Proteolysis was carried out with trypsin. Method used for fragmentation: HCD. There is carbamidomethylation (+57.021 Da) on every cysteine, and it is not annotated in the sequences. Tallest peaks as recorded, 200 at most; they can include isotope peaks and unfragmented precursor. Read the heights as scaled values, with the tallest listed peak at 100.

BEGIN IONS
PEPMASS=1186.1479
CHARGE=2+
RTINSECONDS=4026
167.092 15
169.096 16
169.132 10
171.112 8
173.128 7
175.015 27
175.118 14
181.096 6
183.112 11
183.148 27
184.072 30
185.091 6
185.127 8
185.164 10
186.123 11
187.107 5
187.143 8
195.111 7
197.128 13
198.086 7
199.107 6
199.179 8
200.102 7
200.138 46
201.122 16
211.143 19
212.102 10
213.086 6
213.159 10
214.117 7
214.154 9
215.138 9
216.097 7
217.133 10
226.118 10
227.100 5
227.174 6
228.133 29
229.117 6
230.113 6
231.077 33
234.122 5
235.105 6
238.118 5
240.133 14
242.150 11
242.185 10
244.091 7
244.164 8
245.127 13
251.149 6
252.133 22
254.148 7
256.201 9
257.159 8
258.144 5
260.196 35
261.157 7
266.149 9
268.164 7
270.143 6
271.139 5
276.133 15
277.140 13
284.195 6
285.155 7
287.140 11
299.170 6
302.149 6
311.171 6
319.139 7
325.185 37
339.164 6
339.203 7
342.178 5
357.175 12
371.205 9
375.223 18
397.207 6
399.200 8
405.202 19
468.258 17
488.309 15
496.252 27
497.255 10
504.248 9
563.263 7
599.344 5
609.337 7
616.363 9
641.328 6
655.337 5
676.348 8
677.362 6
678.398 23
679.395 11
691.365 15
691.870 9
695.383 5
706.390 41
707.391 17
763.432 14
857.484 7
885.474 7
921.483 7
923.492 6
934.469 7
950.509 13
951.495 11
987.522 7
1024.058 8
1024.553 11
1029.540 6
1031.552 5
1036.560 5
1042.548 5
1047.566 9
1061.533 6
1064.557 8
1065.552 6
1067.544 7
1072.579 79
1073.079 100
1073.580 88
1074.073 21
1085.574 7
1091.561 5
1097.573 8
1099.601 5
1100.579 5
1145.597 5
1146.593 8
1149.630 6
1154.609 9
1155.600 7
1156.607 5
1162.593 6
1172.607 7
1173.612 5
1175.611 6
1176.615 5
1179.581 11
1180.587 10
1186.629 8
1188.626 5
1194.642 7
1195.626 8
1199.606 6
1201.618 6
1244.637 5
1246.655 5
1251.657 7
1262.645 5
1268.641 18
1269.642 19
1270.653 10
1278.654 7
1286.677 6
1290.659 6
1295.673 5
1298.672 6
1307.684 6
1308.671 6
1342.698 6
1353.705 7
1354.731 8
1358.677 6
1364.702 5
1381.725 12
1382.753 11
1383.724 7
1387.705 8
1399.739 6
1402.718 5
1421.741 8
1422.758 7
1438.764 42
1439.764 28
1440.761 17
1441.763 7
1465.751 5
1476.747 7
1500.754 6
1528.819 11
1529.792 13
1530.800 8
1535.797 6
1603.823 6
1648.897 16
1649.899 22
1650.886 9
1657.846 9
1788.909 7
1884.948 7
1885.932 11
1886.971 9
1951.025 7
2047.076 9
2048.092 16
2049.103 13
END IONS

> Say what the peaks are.
1073.079 y19^2 isotope, 1073.580 y19^2 2nd isotope, 1072.579 y19^2, 200.138 a2, 1438.764 y12, 325.185 b3, 260.196 y2, 228.133 b2, 1439.764 y12 isotope, 496.252 internal PPGPF, 1649.899 y14 isotope, 252.133 internal PPG, 1074.073 y19^2 3rd isotope, 375.223 y3, 1440.761 y12 2nd isotope, 1648.897 y14, 2048.092 y18 isotope, 488.309 y4, 763.432 y6, 2049.103 y18 2nd isotope, 357.175 internal QLD, 1381.725 b13, 1024.553 y18^2 isotope, 242.185 y2-H2O, 497.255 internal PPGPF isotope, 1047.566 y9, 616.363 y5, 2047.076 y18, 399.200 internal PGPF, 1024.058 y18^2, 1421.741 y12-NH3, 319.139 internal FGN, 609.337 internal PGPFPI, 1194.642 y10, 285.155 internal GNI, 1441.763 y12 3rd isotope, 302.149 internal GPF, 1307.684 b12-NH3, 599.344 y5-NH3, 1364.702 b13-NH3, 342.178 internal PFP

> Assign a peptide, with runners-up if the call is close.
#1 NLPPGPFPIPFFGNIFQLDLK (confidence 0.99)

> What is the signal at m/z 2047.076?
The ion y18 accounts for m/z 2047.076: the last 18 residues (PGPFPIPFFGNIFQLDLK), charge 1+.

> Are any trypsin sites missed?
Count: 0.